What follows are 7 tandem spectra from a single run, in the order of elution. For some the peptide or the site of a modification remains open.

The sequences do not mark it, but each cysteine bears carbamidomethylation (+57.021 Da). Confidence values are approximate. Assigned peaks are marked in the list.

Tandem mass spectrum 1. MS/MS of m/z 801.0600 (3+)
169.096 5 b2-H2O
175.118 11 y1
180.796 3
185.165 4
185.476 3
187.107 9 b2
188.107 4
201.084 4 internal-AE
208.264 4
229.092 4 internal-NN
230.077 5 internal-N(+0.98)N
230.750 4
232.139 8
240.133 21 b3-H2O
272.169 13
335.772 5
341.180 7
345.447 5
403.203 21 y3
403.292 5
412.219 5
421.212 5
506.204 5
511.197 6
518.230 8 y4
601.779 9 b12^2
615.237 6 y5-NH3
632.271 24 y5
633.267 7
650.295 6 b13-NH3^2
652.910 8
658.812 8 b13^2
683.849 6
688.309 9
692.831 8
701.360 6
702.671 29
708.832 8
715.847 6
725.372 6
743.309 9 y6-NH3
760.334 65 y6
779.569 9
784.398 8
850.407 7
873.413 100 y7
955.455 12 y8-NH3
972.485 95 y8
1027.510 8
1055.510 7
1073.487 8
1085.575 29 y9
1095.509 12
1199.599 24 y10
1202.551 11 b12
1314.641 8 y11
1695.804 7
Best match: VSAEDKGTGNKN(+0.98)NIVIQNDNNR 0.85 or VSAEDKGTGN(+0.98)KNNIVIQNDNNR 0.05
These differ only in where the modification sits.

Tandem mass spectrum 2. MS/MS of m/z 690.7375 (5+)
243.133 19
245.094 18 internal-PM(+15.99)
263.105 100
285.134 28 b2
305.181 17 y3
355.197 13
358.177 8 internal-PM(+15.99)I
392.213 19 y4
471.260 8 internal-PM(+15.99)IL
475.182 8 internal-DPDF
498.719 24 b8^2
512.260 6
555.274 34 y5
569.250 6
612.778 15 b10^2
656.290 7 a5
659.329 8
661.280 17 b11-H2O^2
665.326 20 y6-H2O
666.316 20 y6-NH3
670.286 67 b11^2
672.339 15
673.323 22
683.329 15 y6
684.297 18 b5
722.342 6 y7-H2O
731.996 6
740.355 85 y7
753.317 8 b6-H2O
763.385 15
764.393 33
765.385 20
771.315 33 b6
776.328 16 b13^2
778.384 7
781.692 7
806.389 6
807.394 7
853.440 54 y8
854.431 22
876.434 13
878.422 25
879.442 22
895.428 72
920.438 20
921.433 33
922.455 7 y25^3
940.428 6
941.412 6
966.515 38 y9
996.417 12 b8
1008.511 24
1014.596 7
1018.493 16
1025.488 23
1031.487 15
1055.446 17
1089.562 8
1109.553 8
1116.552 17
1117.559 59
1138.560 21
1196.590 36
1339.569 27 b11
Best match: FHDFHSPQLDDPDFDAKPM(+15.99)ILLIGQYSTGK as its M+1 isotope 0.90

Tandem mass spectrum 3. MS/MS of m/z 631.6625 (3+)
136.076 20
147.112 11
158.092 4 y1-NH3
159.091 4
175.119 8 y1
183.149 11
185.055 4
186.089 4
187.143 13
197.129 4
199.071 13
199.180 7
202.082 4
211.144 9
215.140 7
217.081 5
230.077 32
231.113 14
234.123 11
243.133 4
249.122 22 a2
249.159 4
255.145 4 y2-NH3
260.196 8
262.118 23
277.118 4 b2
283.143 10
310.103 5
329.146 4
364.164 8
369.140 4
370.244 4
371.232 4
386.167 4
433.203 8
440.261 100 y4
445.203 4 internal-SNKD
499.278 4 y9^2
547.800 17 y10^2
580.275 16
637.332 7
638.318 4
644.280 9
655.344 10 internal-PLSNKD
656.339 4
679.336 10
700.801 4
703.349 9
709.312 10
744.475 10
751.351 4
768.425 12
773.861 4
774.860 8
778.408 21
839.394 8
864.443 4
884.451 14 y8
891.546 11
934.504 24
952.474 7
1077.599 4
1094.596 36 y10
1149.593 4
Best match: EFFNFLPLSNKDPAPR as its M+1 isotope 0.90

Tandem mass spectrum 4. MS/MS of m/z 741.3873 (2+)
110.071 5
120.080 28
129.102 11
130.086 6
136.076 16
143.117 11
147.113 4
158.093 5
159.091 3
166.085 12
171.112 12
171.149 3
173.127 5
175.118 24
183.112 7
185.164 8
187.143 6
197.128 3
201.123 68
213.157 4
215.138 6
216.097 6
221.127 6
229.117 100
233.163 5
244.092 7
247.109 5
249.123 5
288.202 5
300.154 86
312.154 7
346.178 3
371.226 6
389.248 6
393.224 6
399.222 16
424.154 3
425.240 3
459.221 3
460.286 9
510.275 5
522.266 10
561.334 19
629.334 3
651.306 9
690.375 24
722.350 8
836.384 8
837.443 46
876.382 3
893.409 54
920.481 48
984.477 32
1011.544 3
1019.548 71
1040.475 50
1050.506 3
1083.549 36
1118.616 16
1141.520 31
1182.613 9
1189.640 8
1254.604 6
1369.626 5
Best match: no reliable match

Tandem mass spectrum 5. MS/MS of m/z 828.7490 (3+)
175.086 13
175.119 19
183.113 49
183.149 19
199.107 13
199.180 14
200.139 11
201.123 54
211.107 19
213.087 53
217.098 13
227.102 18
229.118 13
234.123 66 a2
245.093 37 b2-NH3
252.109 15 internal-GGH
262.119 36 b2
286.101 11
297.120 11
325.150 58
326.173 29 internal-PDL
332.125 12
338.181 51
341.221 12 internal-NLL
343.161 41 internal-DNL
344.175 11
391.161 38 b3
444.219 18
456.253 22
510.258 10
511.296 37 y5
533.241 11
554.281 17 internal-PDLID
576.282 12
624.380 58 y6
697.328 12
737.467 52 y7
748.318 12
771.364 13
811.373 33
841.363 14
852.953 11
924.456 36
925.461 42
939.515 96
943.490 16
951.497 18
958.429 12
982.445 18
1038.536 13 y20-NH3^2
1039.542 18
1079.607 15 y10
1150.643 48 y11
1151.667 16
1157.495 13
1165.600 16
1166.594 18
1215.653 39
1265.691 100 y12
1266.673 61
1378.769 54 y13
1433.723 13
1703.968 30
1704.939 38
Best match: NFETSSNPDLIDADNLLLGGHLK as its M+1 isotope 0.55 or NFETSSN(+0.98)PDLIDADNLLLGGHLK 0.35
A deamidated peptide is hard to tell from a heavier isotope of the unmodified one.

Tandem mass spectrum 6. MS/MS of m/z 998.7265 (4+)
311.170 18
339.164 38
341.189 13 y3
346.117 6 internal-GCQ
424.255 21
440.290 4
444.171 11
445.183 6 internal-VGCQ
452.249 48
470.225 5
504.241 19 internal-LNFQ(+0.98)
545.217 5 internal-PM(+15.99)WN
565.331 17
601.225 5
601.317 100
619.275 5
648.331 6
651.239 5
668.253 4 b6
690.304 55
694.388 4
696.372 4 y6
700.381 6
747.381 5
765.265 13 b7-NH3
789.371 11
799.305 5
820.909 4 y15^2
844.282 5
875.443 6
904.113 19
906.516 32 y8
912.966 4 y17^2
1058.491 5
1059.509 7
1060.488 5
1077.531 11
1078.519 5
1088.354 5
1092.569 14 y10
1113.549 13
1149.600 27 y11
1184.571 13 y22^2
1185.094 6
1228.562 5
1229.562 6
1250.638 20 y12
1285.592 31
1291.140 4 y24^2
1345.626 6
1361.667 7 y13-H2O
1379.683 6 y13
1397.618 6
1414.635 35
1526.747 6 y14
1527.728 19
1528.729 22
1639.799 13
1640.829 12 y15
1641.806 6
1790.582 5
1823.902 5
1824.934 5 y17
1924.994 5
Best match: TDSSNYNPTPM(+15.99)WNVGCQVVALNFQ(+0.98)TGGEPLQLNHGK as its M+1 isotope 0.85

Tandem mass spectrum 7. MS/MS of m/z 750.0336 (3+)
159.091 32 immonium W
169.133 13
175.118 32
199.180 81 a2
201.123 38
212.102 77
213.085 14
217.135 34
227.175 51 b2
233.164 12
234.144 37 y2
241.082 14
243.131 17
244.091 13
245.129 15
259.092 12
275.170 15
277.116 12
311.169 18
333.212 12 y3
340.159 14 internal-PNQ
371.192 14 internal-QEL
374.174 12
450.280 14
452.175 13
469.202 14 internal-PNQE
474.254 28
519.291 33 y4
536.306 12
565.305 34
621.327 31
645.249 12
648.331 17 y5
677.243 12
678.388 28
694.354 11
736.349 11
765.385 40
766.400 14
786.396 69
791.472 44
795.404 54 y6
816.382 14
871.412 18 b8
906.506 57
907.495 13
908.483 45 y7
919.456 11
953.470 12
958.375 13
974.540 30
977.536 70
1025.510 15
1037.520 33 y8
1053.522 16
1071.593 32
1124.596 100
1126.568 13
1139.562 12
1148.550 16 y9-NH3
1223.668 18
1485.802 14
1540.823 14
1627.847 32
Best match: LIQDNTADPNQELFEWVSK as its M+1 isotope 0.75 or LIQDNTADPN(+0.98)QELFEWVSK 0.15
A deamidated peptide is hard to tell from a heavier isotope of the unmodified one.

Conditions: The sample derives from Mytilus edulis. Sample conditions: material: digestive gland mitochondria; extract: phosphoprotein enrichment; treatment: normoxic control. Proteins were subjected to digestion with trypsin. Mass spectrometer used: Q Exactive.